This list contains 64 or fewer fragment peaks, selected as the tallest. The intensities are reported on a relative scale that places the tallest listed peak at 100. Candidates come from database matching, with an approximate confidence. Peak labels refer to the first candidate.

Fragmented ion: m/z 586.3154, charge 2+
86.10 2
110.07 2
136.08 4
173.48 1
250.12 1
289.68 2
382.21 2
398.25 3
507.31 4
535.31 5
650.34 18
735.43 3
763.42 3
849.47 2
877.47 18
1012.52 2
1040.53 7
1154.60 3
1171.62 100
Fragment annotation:
398.25  b4
535.31  b5
650.34  b6
763.42  b7
382.21  b7++
877.47  b8
1040.53  b9
507.31  a5
735.43  a7
849.47  a8
1171.62  parent
86.10  Imm-L/I
110.07  Imm-H
136.08  Imm-Y
Suggested sequence: RLAGHDINYL
Assignment confidence: 0.99
Modifications: none; Precursor error: +1.4 ppm; Explained intensity: 95%; From protein: Alpha-methylacyl-CoA racemase (AMACR, Q9UHK6); Residues: 118-127; Organism: Homo sapiens; Observed mass: 1170.616 Da

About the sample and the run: Material from Homo sapiens was analysed. Conditions of this sample: run type: fraction series; strain: SK-N-MC expressing HLA-A*02:01; material: cells; health: Ewing sarcoma; treatment: untreated; extract: HLA class I peptides (bb7.2 immunoprecipitation); fraction: 10. Prep note: protease digestion skipped. The measurements were made on Orbitrap Fusion.